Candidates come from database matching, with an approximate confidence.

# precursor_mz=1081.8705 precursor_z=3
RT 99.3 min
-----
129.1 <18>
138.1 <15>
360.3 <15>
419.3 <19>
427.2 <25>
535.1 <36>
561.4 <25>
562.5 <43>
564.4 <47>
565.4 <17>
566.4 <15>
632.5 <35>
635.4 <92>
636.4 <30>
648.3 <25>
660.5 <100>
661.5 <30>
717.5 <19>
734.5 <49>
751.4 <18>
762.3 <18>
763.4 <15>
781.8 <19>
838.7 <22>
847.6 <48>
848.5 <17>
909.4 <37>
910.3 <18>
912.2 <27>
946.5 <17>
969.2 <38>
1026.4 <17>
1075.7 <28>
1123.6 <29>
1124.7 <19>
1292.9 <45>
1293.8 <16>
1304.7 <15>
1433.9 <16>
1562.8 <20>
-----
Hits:
- KITAFVPNDGC(triox)LNFIEENDEVLVAGFGRK, 0.80
Measured neutral mass: 3242.590 Da
Marked peaks:
-----
129.1 <18> (y1-H2O)
138.1 <15> (none)
360.3 <15> (y3)
419.3 <19> (none)
427.2 <25> (none)
535.1 <36> (none)
561.4 <25> (b5)
562.5 <43> (none)
564.4 <47> (y5)
565.4 <17> (y5+i)
566.4 <15> (none)
632.5 <35> (a6)
635.4 <92> (y6)
636.4 <30> (y6+i)
648.3 <25> (none)
660.5 <100> (b6)
661.5 <30> (b6+i)
717.5 <19> (y7-NH3 or y13²⁺)
734.5 <49> (y7)
751.4 <18> (none)
762.3 <18> (none)
763.4 <15> (none)
781.8 <19> (y14²⁺)
838.7 <22> (y15²⁺)
847.6 <48> (y8)
848.5 <17> (y8+i)
909.4 <37> (none)
910.3 <18> (none)
912.2 <27> (y16²⁺)
946.5 <17> (y9)
969.2 <38> (y17²⁺)
1026.4 <17> (none)
1075.7 <28> (y10)
1123.6 <29> (none)
1124.7 <19> (none)
1292.9 <45> (y23²⁺)
1293.8 <16> (none)
1304.7 <15> (y12)
1433.9 <16> (y13)
1562.8 <20> (y14)
-----

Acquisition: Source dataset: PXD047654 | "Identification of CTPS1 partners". The sample material stems from Homo sapiens. Sample conditions: strain: HEK293T; material: cells; extract: GFP-Trap immunoprecipitate, on-bead tryptic digest. Digestion: trypsin. Fragmentation was carried out by HCD, with Orbitrap Fusion as the instrument. Fragment masses are of low resolution, good to about 0.5 m/z.